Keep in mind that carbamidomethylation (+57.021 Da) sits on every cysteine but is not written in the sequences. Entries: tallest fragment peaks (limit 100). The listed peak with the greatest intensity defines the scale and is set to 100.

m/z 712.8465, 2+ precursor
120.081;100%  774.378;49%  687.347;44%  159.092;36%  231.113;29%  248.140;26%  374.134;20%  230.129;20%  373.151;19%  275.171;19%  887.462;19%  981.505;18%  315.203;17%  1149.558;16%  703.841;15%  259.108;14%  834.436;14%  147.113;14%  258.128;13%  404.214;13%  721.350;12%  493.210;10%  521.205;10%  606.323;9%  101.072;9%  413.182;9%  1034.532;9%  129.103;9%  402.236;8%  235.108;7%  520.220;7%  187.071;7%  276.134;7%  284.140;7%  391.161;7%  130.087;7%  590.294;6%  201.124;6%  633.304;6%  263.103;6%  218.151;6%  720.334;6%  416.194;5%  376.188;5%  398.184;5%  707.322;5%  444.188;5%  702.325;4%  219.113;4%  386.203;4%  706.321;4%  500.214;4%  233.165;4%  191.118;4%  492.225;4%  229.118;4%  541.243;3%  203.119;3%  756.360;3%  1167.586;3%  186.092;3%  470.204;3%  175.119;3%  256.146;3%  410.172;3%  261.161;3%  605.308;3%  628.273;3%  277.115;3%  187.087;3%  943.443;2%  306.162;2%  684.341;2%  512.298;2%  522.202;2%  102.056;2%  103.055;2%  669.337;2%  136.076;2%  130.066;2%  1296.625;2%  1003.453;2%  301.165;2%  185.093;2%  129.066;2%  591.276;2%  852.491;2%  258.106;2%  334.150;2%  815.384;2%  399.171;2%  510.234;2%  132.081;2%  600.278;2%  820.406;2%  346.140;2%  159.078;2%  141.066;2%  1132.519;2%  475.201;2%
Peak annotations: 147.113 -> y1 +K, 218.151 -> y2 +A, 275.171 -> y3 +G, 404.214 -> y4 +E, 590.294 -> y5 +W, 687.347 -> y6 +P, 774.378 -> y7 +S, 887.462 -> y8 +L, 1034.532 -> y9 +F, 1149.558 -> y10 +D, 1296.625 -> y11 +F, 276.134 -> b2 +QF, 391.161 -> b3 +D, 129.103 -> y1-H2O, 130.087 -> y1-NH3, 201.124 -> y2-NH3, 386.203 -> y4-H2O, 669.337 -> y6-H2O, 259.108 -> b2-NH3, 373.151 -> b3-H2O, 374.134 -> b3-NH3, 520.220 -> b4-H2O, 521.205 -> b4-NH3, 633.304 -> b5-H2O, 720.334 -> b6-H2O, 1132.519 -> b9-H2O, 101.072 -> a1, 248.140 -> a2, 703.841 -> parent-H2O²⁺, 129.066 -> int(GA), 159.078 -> int(EG-CO), 185.093 -> int(SP), 187.071 -> int(EG), 233.165 -> int(FL-CO), 235.108 -> int(FD-CO), 256.146 -> int(PW-CO), 258.106 -> int(EGA), 261.161 -> int(FL), 263.103 -> int(FD), 284.140 -> int(PW), 376.188 -> int(DFL), 410.172 -> int(FDF), 413.182 -> int(PWE), 444.188 -> int(WEGA), 470.204 -> int(PWEG), 500.214 -> int(SPWE), 541.243 -> int(PWEGA), 102.056 -> imm(E), 120.081 -> imm(F), 159.092 -> imm(W)
Proposed peptide: QFDFLSPWEGAK
Posterior probability: 0.99
PTMs: none
Molecular formula: C68H93N15O19
Error: +0.9 ppm
Intensity explained: 69%
Backbone bonds with an ion: 11 of 11
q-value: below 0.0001
Precursor neutral mass: 1423.678 Da

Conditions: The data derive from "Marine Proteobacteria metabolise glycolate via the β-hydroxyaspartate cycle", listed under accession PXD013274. The sample was taken from Paracoccus denitrificans PD1222. Sample details: strain: PD1222; material: cells; time: mid-exponential phase; extract: SDS lysate, tryptic peptides (SP3). The proteins were cleaved with trypsin. Measurements were performed with Q Exactive as the instrument.